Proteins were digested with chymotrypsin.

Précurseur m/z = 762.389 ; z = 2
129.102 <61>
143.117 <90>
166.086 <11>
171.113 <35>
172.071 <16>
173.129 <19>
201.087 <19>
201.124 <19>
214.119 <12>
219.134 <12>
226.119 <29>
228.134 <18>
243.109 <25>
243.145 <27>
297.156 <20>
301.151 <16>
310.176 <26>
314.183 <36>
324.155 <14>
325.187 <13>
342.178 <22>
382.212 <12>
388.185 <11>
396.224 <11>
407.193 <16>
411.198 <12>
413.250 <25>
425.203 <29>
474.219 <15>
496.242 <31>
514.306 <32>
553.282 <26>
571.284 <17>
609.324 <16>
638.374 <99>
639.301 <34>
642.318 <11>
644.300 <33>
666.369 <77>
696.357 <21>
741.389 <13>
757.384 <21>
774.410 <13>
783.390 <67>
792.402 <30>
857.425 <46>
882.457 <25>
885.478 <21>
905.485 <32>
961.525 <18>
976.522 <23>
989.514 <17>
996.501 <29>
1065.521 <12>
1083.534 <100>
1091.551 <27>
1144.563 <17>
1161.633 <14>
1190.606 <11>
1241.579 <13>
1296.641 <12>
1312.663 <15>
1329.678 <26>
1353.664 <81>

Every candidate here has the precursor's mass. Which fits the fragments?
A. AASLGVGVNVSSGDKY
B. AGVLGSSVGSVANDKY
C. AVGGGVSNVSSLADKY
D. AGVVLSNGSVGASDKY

AVGGGVSNVSSLADKY, option C.

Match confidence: firm, 99%
Ion assignments: 310.176 y2 | 425.203 y3 | 496.242 y4 | 609.324 y5 | 696.357 y6 | 783.390 y7 | 882.457 y8 | 996.501 y9 | 1083.534 y10 | 1296.641 y13 | 1353.664 y14 | 171.113 b2 | 228.134 b3 | 342.178 b5 | 642.318 b8 | 741.389 b9 | 407.193 y3-H2O | 1065.521 y10-H2O | 143.117 a2 | 314.183 a5 | 172.071 internal-GGG | 214.119 internal-VGG | 301.151 internal-VSN | 388.185 internal-SNVS